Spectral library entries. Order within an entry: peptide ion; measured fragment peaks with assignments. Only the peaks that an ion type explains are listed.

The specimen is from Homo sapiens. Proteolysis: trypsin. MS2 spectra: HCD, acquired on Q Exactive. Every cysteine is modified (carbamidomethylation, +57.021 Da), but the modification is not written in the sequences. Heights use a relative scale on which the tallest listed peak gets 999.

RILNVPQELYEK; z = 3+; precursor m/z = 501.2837
ion 101.071: 67 imm. Q,
ion 102.055: 88 imm. E,
ion 112.086: 45 imm. R-17,
ion 129.102: 317 y1-18,
ion 130.087: 90 y1-17,
ion 136.075: 196 imm. Y,
ion 147.112: 223 y1,
ion 258.145: 48 y2-18,
ion 270.191: 94 b2,
ion 276.155: 71 y2,
ion 355.160: 150 internal PQE,
ion 383.275: 131 b3,
ion 439.219: 111 y3,
ion 468.244: 111 internal PQEL,
ion 469.324: 117 a4,
ion 497.318: 999 b4,
ion 552.305: 91 y4,
ion 568.391: 494 a5,
ion 596.387: 319 b5,
ion 681.345: 141 y5,
ion 792.376: 63 y6-17,
ion 809.409: 71 y6,
ion 906.455: 249 y7
Confidence in the match: 0.99

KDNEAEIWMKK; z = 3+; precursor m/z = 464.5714
ion 101.108: 43 a1,
ion 102.055: 441 imm. E,
ion 104.053: 67 imm. M,
ion 129.102: 999 y1-18,
ion 130.086: 186 y1-17,
ion 147.113: 273 y1,
ion 159.091: 536 imm. W,
ion 201.087: 37 internal EA,
ion 226.118: 30 b2-18,
ion 230.077: 72 internal DN,
ion 244.094: 38 internal NE,
ion 244.128: 68 b2,
ion 257.197: 81 y2-18,
ion 258.181: 32 y2-17,
ion 260.142: 176 internal MK,
ion 272.176: 45 internal IW-28,
ion 275.208: 324 y2,
ion 290.131: 82 internal WM-28,
ion 300.169: 106 internal IW,
ion 315.130: 33 internal NEA,
ion 318.127: 63 internal WM,
ion 341.147: 43 b3-17,
ion 358.171: 58 b3,
ion 359.119: 53 internal DNE,
ion 406.248: 305 y3,
ion 469.203: 51 b4-18,
ion 470.189: 110 b4-17,
ion 487.213: 202 b4,
ion 540.242: 29 b5-18,
ion 541.226: 127 b5-17,
ion 558.250: 171 b5,
ion 592.327: 472 y4,
ion 669.285: 67 b6-18,
ion 670.269: 125 b6-17,
ion 687.293: 279 b6,
ion 705.414: 133 y5,
ion 800.378: 88 b7,
ion 834.449: 78 y6,
ion 905.495: 31 y7
Confidence in the match: 0.99

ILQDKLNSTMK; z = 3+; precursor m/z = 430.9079
ion 101.071: 144 imm. Q,
ion 104.052: 122 imm. M,
ion 129.102: 999 y1-18,
ion 130.086: 417 y1-17,
ion 147.112: 707 y1,
ion 199.180: 514 a2,
ion 227.175: 82 b2,
ion 278.151: 120 y2,
ion 379.198: 68 y3,
ion 466.227: 75 y4,
ion 562.267: 57 y5-18,
ion 580.270: 111 y5,
ion 693.353: 170 y6,
ion 821.442: 98 y7,
ion 936.481: 120 y8
Confidence in the match: 0.99

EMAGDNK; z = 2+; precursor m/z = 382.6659
ion 101.108: 32 imm. K,
ion 102.055: 97 a1,
ion 104.053: 101 imm. M,
ion 129.102: 999 y1-18,
ion 130.086: 144 y1-17,
ion 147.113: 256 y1,
ion 233.095: 131 a2,
ion 243.079: 84 b2-18,
ion 244.092: 64 internal AGD,
ion 244.128: 107 y2-17,
ion 261.090: 23 b2,
ion 261.156: 297 y2,
ion 314.117: 32 b3-18,
ion 358.135: 35 internal AGDN,
ion 376.182: 86 y3,
ion 433.204: 272 y4,
ion 487.213: 27 y5-17,
ion 504.241: 386 y5
Confidence in the match: 0.99

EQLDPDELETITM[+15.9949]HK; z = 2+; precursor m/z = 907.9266
ion 102.055: 224 a1,
ion 110.072: 112 imm. H,
ion 129.102: 173 y1-18,
ion 147.113: 77 y1,
ion 213.086: 131 internal DP,
ion 229.118: 92 internal LD,
ion 240.098: 999 b2-18,
ion 241.082: 133 b2-17,
ion 258.108: 690 b2,
ion 284.171: 128 y2,
ion 342.129: 229 internal PDE,
ion 353.184: 275 b3-18,
ion 371.192: 95 b3,
ion 431.205: 105 y3,
ion 468.206: 111 b4-18,
ion 486.219: 69 b4,
ion 532.255: 199 y4,
ion 645.337: 81 y5,
ion 746.390: 202 y6,
ion 811.427: 65 y7-64,
ion 875.418: 138 y7,
ion 988.505: 182 y8,
ion 1117.568: 175 y9,
ion 1265.635: 458 y11-64,
ion 1329.639: 744 y11,
ion 1380.658: 104 y12-64,
ion 1444.657: 233 y12,
ion 1557.759: 66 y13
Confidence in the match: 0.99